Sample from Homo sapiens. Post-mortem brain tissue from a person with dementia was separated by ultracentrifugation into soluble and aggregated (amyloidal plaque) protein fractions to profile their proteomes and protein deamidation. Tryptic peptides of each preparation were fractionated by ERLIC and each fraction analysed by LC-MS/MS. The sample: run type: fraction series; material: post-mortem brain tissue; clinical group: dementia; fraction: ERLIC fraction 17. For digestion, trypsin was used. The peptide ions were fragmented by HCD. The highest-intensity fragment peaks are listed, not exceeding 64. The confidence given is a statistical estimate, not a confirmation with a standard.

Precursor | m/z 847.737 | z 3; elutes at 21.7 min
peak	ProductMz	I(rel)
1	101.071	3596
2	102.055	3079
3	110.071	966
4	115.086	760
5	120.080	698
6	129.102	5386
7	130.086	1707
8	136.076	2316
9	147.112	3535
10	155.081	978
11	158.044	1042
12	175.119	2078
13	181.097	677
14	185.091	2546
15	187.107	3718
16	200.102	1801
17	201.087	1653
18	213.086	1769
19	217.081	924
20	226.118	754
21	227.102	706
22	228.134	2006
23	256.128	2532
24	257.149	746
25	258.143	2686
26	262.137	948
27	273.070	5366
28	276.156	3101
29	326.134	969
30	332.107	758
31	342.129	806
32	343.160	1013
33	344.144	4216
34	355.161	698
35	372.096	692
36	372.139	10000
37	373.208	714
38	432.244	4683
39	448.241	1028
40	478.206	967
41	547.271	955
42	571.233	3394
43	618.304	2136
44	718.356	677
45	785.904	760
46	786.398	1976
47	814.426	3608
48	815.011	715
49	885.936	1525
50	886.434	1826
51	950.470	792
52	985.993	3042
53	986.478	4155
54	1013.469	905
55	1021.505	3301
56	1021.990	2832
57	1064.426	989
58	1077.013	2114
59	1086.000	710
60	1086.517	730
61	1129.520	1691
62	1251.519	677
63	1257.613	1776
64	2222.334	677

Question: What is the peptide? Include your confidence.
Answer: (ac)-DDVQAAEAEANKKDEAPVADGVEK
Probability correct: 99%
Competing matches: n/a

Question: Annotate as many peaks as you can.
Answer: 101.071 imm(Q); 102.055 imm(E); 129.102 y1-H2O; 130.086 y1-NH3; 147.112 y1; 158.044 b1; 200.102 QA internal; 201.087 AE internal; 228.134 VQ internal; 258.143 y2-H2O; 273.070 b2; 276.156 y2; 343.160 DVQ internal; 344.144 a3; 372.139 b3; 432.244 y4; 547.271 y5; 571.233 b5; 618.304 y6; 785.904 y15^2; 814.426 y8; 885.936 y17^2; 886.434 y17^2+i; 950.470 y18^2; 985.993 y19^2; 1021.505 y20^2; 1077.013 y21-NH3^2; 1129.520 y11; 1257.613 y12